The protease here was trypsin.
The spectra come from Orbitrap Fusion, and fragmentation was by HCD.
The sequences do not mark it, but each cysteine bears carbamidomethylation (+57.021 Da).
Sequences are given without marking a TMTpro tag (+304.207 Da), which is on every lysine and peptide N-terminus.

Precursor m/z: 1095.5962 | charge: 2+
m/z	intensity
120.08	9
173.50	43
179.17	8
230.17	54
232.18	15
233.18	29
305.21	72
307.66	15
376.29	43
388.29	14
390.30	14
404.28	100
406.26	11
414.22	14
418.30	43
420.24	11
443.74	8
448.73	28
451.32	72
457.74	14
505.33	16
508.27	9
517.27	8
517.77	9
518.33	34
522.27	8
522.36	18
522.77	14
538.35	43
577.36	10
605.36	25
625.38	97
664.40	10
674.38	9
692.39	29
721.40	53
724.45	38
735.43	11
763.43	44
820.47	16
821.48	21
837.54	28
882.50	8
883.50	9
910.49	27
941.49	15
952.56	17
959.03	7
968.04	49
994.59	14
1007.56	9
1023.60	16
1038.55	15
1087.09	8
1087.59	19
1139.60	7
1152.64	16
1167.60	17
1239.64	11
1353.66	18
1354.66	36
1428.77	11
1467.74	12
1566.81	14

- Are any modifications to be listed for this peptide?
  No modification to report.

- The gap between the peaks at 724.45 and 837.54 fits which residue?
  With a residue mass of 113.08, leucine or isoleucine (L/I) matches the gap of 113.09.

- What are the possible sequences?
  VNSSAFQEADIVSSK
Reliability: 99%

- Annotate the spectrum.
  451.32 -> y(1), 538.35 -> y(2), 625.38 -> y(3), 724.45 -> y(4), 837.54 -> y(5), 952.56 -> y(6), 1023.60 -> y(7), 1152.64 -> y(8), 404.28 -> b(1), 518.33 -> b(2), 605.36 -> b(3), 692.39 -> b(4), 763.43 -> b(5), 910.49 -> b(6), 1038.55 -> b(7), 1167.60 -> b(8), 1353.66 -> b(10), 674.38 -> b(4)-H2O, 376.29 -> a(1), 577.36 -> a(3), 664.40 -> a(4), 735.43 -> a(5), 882.50 -> a(6), 1139.60 -> a(8), 1087.09 -> precursor-NH3^2, 120.08 -> imm(F), 305.21 -> tag ion, 1087.59 -> precursor-NH3^2 iso1